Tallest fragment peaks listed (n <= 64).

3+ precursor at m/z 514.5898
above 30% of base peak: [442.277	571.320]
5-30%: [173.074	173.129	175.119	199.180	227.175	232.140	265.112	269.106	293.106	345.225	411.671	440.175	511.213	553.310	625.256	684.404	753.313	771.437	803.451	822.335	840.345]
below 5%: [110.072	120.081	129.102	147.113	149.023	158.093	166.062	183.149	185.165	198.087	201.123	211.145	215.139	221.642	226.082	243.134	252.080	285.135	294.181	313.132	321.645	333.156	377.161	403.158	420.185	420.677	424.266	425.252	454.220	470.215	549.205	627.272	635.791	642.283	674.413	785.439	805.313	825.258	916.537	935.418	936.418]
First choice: [Acetyl]-MHFANQSIEPLGR
Estimated probability: 99%
Other possibilities: none close
Chemical formula: C67H104N20O20S; Monoisotopic mass: 1540.7456 Da; Mass error: +1.2 ppm; Matched intensity: 69%; Backbone bonds with an ion: 8 of 12; Protein's organism: Homo sapiens; Measured neutral mass: 1540.748 Da; Order not shown by the fragments: M1-A4, N5-Q6
Explained peaks: 175.119 = y(1) +R | 232.140 = y(2) +G | 345.225 = y(3) +L | 442.277 = y(4) +P | 221.642 = y(4)²⁺ | 571.320 = y(5) +E | 684.404 = y(6) +I | 771.437 = y(7) +S | 265.112 = b(4)²⁺ | 158.093 = y(1)-NH3 | 424.266 = y(4)-H2O | 425.252 = y(4)-NH3 | 553.310 = y(5)-H2O | 293.106 = b(2)-H2O | 440.175 = b(3)-H2O | 511.213 = b(4)-H2O | 625.256 = b(5)-H2O | 313.132 = b(5)-H2O²⁺ | 753.313 = b(6)-H2O | 377.161 = b(6)-H2O²⁺ | 840.345 = b(7)-H2O | 420.677 = b(7)-H2O²⁺ | 173.129 = internal SI-CO | 183.149 = internal PL-CO | 201.123 = internal SI | 211.145 = internal PL | 215.139 = internal IE-CO | 243.134 = internal IE | 285.135 = internal HF | 333.156 = internal FAN | 470.215 = internal HFAN | 110.072 = imm. H | 120.081 = imm. F

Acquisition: The sample analysed here came from Homo sapiens. The protease used was trypsin. Tandem mass spectra were obtained by HCD.